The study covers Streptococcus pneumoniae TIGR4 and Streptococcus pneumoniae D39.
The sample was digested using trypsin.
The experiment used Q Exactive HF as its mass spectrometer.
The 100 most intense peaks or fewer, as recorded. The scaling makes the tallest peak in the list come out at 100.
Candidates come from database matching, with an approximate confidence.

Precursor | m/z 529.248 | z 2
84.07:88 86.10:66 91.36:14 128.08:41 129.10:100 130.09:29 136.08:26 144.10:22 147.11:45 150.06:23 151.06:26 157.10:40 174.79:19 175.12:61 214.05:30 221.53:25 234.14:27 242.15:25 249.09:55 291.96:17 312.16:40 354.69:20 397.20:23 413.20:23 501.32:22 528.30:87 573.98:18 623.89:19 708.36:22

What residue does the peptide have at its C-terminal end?
Residue: lysine (K).

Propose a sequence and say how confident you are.
#1 TM[Oxidation]TPDVYSK, probability 99%

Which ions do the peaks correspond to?
129.10 [y1-H2O], 130.09 [y1-NH3], 136.08 [immonium Y], 147.11 [y1], 234.14 [y2], 249.09 [b2], 354.69 [y6++], 397.20 [y3], 413.20 [TPDV internal], 708.36 [y6]

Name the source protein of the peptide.
Extracellular protein (SPD_0913, A0A0H2ZPS2, Streptococcus pneumoniae), residues 72 to 80.

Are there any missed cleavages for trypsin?
Count: 0.